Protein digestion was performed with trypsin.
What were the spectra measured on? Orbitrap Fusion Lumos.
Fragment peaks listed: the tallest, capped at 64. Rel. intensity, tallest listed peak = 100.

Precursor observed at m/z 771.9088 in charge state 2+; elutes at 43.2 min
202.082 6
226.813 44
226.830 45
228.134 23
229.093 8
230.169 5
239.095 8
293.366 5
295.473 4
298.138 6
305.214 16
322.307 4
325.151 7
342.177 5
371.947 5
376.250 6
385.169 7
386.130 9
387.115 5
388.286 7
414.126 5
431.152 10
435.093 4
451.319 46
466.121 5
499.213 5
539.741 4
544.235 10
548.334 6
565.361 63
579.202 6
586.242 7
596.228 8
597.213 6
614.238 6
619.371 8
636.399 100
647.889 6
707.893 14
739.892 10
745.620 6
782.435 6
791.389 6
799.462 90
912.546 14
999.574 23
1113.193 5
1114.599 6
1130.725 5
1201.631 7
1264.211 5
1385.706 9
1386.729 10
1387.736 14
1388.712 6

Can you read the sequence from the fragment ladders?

The precursor is at m/z 771.9088, its charge is 2+, and its neutral mass is 1541.803 Da.

y series | from C-terminus | start H2O + H+ (19.018):
y1 451.319: +432.301 = K(+304.21)
y2 565.361: +114.042 = N
y3 636.399: +71.038 = A
y4 799.462: +163.063 = Y
y5 912.546: +113.084 = L/I
y6 999.574: +87.028 = S
y7 1114.599: +115.025 = D
y8 1201.631: +87.032 = S
MH+ exceeds the last y ion by 341.18, corresponding to a stretch that the mass alone does not identify

b ions, from the N-terminus, starting at a proton (1.007):
b2 228.134: +227.127 = perhaps A + R, or L/I + N, or Q + V (order unknown)
b3 342.177: +114.043 = N
b5 544.235: +202.058 = perhaps A + M, or C + V, or D + S (order unknown)

Combined: <227.127>NSDSLYANK(+304.21). These steps give only the mass of each gap. L is written for L/I.

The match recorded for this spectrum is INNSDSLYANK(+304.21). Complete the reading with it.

The gap of 227.127 is IN, calculated 227.127.
The whole peptide comes to 1541.801 Da, against 1541.803 measured.

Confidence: high, 99%
Annotated peaks:
- y3, 636.40
- y4, 799.46
- y2, 565.36
- y1, 451.32
- y6, 999.57
- b2, 228.13
- intact tag, 305.21
- y5, 912.55
- internal-NNSD, 431.15
- b5, 544.24
- internal-NN, 229.09
- y3-NH3, 619.37
- y8, 1201.63
- b3-NH3, 325.15
- y4-NH3, 782.44
- y7, 1114.60
- y2-NH3, 548.33
- internal-NS, 202.08
- b6-NH3, 614.24
- b3, 342.18